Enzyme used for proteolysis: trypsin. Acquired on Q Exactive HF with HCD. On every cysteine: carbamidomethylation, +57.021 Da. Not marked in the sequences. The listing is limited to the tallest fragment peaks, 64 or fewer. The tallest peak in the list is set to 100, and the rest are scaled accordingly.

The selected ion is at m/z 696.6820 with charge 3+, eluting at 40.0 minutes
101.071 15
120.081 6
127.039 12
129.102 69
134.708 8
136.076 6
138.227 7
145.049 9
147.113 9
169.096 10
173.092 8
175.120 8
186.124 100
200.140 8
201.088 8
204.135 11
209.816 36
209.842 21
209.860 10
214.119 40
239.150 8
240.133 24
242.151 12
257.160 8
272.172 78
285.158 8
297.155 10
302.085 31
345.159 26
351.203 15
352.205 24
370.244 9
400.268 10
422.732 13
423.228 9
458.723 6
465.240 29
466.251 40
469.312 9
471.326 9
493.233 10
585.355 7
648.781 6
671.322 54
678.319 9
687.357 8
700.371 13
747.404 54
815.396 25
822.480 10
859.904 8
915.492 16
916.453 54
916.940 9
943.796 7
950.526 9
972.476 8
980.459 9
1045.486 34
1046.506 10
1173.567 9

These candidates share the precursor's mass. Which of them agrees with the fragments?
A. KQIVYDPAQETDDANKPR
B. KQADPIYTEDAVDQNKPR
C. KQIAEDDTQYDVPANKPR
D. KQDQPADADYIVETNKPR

Choice A, KQIVYDPAQETDDANKPR.

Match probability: 0.99
Peaks accounted for: {"101.071": "immonium Q", "136.076": "immonium Y", "169.096": "internal PA", "175.120": "y1", "239.150": "b2-H2O", "240.133": "b2-NH3", "242.151": "internal QI", "257.160": "b2", "272.172": "y2", "297.155": "internal PAQ", "370.244": "b3", "400.268": "y3", "422.732": "b7^2", "458.723": "y8^2", "469.312": "b4", "585.355": "y5", "671.322": "y12^2", "700.371": "y6", "747.404": "b6", "815.396": "y7", "859.904": "y15^2", "915.492": "b8", "916.453": "y8", "980.459": "y17^2", "1045.486": "y9", "1173.567": "y10"}